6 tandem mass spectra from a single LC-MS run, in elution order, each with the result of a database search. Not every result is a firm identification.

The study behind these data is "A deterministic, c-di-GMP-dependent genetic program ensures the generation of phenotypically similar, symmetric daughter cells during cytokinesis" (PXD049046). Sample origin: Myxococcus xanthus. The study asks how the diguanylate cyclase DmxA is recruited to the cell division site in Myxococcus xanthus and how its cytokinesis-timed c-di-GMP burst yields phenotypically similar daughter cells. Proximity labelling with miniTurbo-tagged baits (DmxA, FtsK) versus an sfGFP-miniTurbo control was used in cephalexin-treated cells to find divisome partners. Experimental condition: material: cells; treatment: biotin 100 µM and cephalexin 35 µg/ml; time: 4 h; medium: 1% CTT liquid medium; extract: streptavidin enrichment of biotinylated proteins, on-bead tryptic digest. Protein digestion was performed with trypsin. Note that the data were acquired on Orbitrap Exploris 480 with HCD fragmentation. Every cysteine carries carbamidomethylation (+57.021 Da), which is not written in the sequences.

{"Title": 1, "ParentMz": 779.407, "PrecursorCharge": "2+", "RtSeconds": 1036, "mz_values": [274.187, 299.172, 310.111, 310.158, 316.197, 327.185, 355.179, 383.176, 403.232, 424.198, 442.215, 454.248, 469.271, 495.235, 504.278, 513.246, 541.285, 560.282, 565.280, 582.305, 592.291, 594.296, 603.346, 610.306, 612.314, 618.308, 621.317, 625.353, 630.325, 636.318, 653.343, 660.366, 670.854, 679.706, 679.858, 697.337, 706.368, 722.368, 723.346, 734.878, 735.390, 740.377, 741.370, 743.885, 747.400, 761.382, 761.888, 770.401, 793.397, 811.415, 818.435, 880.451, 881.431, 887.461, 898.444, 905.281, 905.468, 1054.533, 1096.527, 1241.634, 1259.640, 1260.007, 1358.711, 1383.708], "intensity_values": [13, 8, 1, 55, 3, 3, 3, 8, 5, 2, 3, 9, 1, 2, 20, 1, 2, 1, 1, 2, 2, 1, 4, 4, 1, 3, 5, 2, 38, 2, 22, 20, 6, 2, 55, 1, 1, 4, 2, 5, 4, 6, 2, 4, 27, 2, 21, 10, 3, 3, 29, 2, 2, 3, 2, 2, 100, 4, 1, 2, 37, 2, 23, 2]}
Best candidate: AQVK(bio)SASGVTEVR
Probability correct: 0.90
Assigned peaks: 274.19 -> y2, 299.17 -> b3, 403.23 -> y3, 424.20 -> internal-K(bio)S-H2O, 442.22 -> internal-K(bio)S, 454.25 -> internal-VK(bio), 495.24 -> internal-K(bio)SA-H2O, 504.28 -> y4, 513.25 -> internal-K(bio)SA, 582.31 -> internal-QVK(bio), 603.35 -> y5, 612.31 -> internal-VK(bio)SA, 621.32 -> y10-H2O++, 625.35 -> a4, 630.33 -> y10++, 636.32 -> b4-NH3, 653.34 -> b4, 660.37 -> y6, 670.85 -> y11-H2O++, 679.86 -> y11++, 722.37 -> b5-H2O, 723.35 -> b5-NH3, 734.88 -> y12-H2O++, 740.38 -> b5, 743.89 -> y12++, 747.40 -> y7, 770.40 -> parent-H2O++, 793.40 -> b6-H2O, 811.42 -> b6, 818.44 -> y8, 887.46 -> y9-H2O, 898.44 -> b7, 905.47 -> y9, 1054.53 -> b9, 1241.63 -> y10-H2O, 1259.64 -> y10, 1358.71 -> y11

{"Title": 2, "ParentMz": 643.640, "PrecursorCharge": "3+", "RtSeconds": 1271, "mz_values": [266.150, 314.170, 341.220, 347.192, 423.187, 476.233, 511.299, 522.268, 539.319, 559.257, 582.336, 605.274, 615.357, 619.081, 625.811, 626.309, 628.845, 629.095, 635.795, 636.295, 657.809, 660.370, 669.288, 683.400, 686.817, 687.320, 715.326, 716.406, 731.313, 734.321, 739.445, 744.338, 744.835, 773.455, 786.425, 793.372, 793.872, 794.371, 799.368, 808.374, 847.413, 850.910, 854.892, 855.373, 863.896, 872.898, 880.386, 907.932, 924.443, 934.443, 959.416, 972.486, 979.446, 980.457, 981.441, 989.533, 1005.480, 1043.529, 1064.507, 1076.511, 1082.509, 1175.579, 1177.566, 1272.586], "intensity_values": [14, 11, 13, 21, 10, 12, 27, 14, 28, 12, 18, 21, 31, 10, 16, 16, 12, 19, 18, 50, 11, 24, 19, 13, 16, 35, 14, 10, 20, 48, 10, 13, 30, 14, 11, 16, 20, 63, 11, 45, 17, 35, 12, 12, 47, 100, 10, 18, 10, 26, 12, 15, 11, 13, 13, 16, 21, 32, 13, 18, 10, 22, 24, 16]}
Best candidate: ALESVDHTAASIEEEAEK
Probability correct: 0.99
Assigned peaks: 314.17 -> b3, 347.19 -> y3, 476.23 -> y4, 605.27 -> y5, 657.81 -> y12++, 715.33 -> y13++, 734.32 -> y6, 799.37 -> y15-H2O++, 808.37 -> y15++, 847.41 -> y7, 863.90 -> y16-H2O++, 872.90 -> y16++, 924.44 -> b9, 934.44 -> y8, 1005.48 -> y9, 1064.51 -> b11-H2O, 1076.51 -> y10, 1082.51 -> b11, 1177.57 -> y11

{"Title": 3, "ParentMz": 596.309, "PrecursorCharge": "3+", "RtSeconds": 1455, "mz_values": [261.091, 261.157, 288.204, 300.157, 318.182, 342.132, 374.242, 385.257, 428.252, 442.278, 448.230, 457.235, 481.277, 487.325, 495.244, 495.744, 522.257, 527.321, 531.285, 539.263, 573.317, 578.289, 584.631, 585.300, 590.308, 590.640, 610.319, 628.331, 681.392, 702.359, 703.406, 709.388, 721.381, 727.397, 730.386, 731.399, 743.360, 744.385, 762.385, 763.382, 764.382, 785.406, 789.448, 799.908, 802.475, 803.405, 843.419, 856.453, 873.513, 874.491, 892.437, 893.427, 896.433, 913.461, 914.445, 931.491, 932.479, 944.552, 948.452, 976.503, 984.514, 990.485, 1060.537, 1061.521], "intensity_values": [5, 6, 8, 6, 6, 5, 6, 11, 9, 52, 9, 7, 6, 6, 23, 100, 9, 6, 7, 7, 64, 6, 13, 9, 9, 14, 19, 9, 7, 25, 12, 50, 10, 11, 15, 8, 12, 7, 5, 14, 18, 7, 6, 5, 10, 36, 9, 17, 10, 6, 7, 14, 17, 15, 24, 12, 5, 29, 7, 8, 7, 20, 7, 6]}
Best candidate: EAVKAEVFQT(-h2o)EMGPLR
Probability correct: 0.45
Other contenders: none of these (prob. 0.55)
Assigned peaks: 261.09 -> internal-EM, 288.20 -> y2, 300.16 -> b3, 385.26 -> y3, 428.25 -> b4, 442.28 -> y4, 448.23 -> y8-H2O++, 457.24 -> y8++, 481.28 -> b5-H2O, 522.26 -> y9-NH3++, 573.32 -> y5, 590.31 -> parent-H2O+++, 590.64 -> parent-NH3+++, 610.32 -> b6-H2O, 628.33 -> b6, 702.36 -> y6, 709.39 -> b7-H2O, 727.40 -> b7, 744.39 -> y13++, 785.41 -> y7, 856.45 -> b8-H2O, 896.43 -> y8-NH3, 913.46 -> y8, 984.51 -> b9-H2O, 1060.54 -> y9

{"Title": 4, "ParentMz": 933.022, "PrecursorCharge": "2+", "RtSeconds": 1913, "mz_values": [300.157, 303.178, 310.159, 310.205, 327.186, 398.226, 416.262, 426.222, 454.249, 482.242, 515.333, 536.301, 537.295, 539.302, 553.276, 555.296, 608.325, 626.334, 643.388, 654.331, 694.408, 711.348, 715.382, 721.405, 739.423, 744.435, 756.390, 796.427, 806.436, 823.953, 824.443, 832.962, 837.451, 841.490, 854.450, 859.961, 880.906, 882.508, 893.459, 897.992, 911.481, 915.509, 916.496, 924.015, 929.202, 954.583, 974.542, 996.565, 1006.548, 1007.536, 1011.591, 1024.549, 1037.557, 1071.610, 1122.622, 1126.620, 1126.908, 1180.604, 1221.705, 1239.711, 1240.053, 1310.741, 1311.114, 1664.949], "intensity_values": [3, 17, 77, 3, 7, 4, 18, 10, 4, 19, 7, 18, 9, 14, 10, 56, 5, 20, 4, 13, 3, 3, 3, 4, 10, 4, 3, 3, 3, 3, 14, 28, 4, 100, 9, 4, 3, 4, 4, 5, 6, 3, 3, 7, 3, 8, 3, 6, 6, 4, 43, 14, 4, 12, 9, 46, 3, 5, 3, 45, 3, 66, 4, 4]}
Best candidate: TVK(bio)ALDGLPTQVLAGR
Probability correct: 0.90
Assigned peaks: 300.16 -> internal-ALD, 303.18 -> y3, 416.26 -> y4, 454.25 -> internal-VK(bio), 515.33 -> y5, 537.30 -> b3-H2O, 539.30 -> internal-K(bio)AL, 555.30 -> b3, 608.33 -> b4-H2O, 626.33 -> b4, 643.39 -> y6, 654.33 -> internal-K(bio)ALD, 721.41 -> b5-H2O, 739.42 -> b5, 744.44 -> y7, 823.95 -> y14-H2O++, 824.44 -> y14-NH3++, 832.96 -> y14++, 837.45 -> b15-NH3++, 841.49 -> y8, 854.45 -> b6, 882.51 -> y15++, 893.46 -> b7-H2O, 911.48 -> b7, 924.02 -> parent-H2O++, 954.58 -> y9, 1006.55 -> b8-H2O, 1007.54 -> b8-NH3, 1011.59 -> y10, 1024.55 -> b8, 1126.62 -> y11, 1221.71 -> y12-H2O, 1239.71 -> y12, 1310.74 -> y13

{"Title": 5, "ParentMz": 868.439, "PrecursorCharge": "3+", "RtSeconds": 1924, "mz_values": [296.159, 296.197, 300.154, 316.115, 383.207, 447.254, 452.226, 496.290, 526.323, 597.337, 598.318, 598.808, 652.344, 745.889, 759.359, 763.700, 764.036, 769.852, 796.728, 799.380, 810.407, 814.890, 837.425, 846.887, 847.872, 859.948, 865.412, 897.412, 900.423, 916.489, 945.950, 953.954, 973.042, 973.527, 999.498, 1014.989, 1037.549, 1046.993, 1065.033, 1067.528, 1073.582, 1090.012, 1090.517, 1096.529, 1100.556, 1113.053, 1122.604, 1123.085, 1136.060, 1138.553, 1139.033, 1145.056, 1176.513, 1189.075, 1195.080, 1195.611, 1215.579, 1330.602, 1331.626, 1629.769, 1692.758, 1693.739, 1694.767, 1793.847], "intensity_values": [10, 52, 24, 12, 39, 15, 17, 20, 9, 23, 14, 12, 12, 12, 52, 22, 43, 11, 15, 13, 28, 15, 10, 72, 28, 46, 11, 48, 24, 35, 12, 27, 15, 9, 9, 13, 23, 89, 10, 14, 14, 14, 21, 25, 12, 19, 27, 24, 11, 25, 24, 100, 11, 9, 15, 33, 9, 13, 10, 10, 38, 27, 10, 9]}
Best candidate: LTVPVWITPGHADDTVTM(ox)SLGYGR via the M+1 peak
Probability correct: 0.99
Assigned peaks: 296.20 -> b3-H2O, 383.21 -> internal-PVW, 452.23 -> y4, 496.29 -> internal-PVWI, 597.34 -> internal-PVWIT, 652.34 -> y6, 769.85 -> y14++, 796.73 -> y22+++, 799.38 -> y7, 814.89 -> y16-CH4SO++, 846.89 -> y16++, 865.41 -> y17-CH4SO++, 897.41 -> y17++, 900.42 -> y8, 953.95 -> y18++, 999.50 -> y9, 1046.99 -> y19++, 1096.53 -> y20++, 1113.05 -> y21-CH4SO++, 1136.06 -> y21-H2O++, 1145.06 -> y21++, 1215.58 -> y11, 1330.60 -> y12, 1692.76 -> y16

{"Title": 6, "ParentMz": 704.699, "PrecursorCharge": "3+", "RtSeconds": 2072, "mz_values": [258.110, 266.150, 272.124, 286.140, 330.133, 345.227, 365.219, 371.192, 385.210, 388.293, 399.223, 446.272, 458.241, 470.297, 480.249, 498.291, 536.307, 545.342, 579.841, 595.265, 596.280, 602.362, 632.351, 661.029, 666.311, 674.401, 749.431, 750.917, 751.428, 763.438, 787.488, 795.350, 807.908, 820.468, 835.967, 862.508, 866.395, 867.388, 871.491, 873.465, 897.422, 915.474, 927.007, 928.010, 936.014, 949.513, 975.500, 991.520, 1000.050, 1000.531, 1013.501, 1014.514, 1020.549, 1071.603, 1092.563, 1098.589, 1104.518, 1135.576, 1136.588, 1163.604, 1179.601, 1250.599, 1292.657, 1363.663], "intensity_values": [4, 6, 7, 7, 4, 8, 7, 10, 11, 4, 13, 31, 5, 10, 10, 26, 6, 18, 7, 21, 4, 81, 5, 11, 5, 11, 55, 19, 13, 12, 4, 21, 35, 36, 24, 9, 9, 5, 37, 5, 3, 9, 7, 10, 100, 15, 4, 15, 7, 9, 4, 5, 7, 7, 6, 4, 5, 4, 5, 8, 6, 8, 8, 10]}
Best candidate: LLGDVPPAVDDAEAFGVTLGR
Probability correct: 0.90
Assigned peaks: 266.15 -> internal-PPA, 272.12 -> internal-GDV, 286.14 -> internal-LGD, 330.13 -> internal-VDD, 345.23 -> y3, 365.22 -> internal-VPPA, 385.21 -> internal-LGDV, 399.22 -> b4, 446.27 -> y4, 470.30 -> a5, 480.25 -> internal-PPAVD, 498.29 -> b5, 545.34 -> y5, 602.36 -> y6, 749.43 -> y7, 763.44 -> b8, 807.91 -> y16++, 820.47 -> y8, 862.51 -> b9, 949.51 -> y9, 1020.55 -> y10, 1092.56 -> b11, 1135.58 -> y11, 1136.59 -> y11 M+1, 1163.60 -> b12, 1250.60 -> y12, 1292.66 -> b13, 1363.66 -> b14